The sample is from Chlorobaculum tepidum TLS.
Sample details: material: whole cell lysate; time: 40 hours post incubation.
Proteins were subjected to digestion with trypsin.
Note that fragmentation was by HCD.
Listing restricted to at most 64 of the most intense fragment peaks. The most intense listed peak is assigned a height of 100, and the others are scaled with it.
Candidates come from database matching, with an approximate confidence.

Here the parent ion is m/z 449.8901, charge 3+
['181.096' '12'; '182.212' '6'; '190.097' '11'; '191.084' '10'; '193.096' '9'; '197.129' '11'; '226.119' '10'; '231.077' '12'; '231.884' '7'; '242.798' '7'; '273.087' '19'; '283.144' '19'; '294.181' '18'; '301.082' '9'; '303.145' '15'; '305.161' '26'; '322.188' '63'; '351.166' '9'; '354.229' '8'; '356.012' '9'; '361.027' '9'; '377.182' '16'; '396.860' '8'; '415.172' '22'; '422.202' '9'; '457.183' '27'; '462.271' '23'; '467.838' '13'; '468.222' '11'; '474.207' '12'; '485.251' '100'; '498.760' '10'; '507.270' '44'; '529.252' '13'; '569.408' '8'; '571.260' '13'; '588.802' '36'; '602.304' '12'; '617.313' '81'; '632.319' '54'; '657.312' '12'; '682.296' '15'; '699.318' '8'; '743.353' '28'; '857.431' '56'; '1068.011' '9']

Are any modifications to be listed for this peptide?
Negative.

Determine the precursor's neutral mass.
Neutral mass = 3 × (m/z − 1.00728) = 1346.648 Da.

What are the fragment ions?
322.188 [y2 +FR], 485.251 [y3 +Y], 632.319 [y4 +F], 857.431 [y6 +PQ], 507.270 [y7²⁺ +R], 588.802 [y8²⁺ +Y], 617.313 [y9²⁺ +G], 305.161 [y2-NH3], 468.222 [y3-NH3], 743.353 [y5-NH3], 498.760 [y7-NH3²⁺], 474.207 [b4-NH3], 571.260 [b5-NH3], 699.318 [b6-NH3], 226.119 [int PQ]

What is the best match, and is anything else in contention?
NGYRPQFYFR
Confidence in the match: firm
Lower-ranked matches: nothing close